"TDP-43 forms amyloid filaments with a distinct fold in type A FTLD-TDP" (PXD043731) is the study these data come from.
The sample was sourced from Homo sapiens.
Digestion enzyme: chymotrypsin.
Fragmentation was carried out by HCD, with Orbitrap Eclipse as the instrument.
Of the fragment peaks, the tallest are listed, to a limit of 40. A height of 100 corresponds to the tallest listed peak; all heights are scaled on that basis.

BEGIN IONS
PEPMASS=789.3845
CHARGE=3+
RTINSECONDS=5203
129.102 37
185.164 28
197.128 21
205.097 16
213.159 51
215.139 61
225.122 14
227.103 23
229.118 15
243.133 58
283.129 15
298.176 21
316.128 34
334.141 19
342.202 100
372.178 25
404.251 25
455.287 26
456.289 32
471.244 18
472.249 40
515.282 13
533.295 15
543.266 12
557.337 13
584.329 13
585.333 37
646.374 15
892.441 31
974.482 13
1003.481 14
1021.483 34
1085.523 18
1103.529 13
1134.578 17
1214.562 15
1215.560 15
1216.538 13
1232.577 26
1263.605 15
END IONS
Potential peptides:
  EITGRTTTNEELEDMLESGKL | 90%
Calculated mass: 2365.1319 Da
Precursor error: -0.1 ppm
Intensity explained: 44%
Cleavages seen: 9 of 20
Order taken from the database: E1-I2, T3-N9, D14-M15, S18-L21
Ion assignments: 215.139 [a2], 243.133 [b2], 1021.483 [y9], 892.441 [y8], 1232.577 [b11], 372.178 [int(EEL)], 404.251 [y4], 1085.523 [b10-H2O], 1134.578 [y10], 533.295 [y5], 646.374 [y6], 1215.560 [b11-NH3], 1263.605 [y11], 1214.562 [b11-H2O], 225.122 [b2-H2O], 1003.481 [y9-H2O], 974.482 [b9], 515.282 [y5-H2O], 1103.529 [b10], 543.266 [b10-H2O²⁺]